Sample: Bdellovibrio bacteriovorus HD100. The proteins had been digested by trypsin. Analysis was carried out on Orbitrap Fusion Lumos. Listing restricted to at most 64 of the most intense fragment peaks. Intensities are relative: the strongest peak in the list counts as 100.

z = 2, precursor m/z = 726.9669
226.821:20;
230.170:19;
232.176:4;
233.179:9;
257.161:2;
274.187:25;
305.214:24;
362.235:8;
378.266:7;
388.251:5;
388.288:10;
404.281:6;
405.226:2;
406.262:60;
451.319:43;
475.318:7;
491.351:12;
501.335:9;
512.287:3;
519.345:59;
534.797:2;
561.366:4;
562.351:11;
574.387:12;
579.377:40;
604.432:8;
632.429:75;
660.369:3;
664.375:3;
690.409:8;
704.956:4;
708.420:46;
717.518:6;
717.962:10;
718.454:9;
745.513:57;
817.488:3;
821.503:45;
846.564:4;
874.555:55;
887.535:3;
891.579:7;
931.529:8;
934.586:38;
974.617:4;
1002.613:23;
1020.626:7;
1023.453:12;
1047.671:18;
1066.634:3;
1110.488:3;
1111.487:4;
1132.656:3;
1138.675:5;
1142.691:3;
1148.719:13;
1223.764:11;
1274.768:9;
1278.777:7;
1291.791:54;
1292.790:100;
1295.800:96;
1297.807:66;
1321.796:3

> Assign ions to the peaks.
451.319 -> y1 | 579.377 -> y2 | 708.420 -> y3 | 821.503 -> y4 | 934.586 -> y5 | 1047.671 -> y6 | 406.262 -> b1 | 519.345 -> b2 | 632.429 -> b3 | 745.513 -> b4 | 874.555 -> b5 | 1002.613 -> b6 | 561.366 -> y2-H2O | 562.351 -> y2-NH3 | 690.409 -> y3-H2O | 501.335 -> b2-H2O | 378.266 -> a1 | 491.351 -> a2 | 604.432 -> a3 | 717.518 -> a4 | 846.564 -> a5 | 974.617 -> a6 | 717.962 -> precursor-H2O(2+) | 718.454 -> precursor-NH3(2+) | 305.214 -> intact tag

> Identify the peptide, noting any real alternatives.
[TMTpro]-TILLEQK[TMTpro]
Match confidence: very strong

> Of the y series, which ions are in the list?
y1, y2, y3, y4, y5 and y6.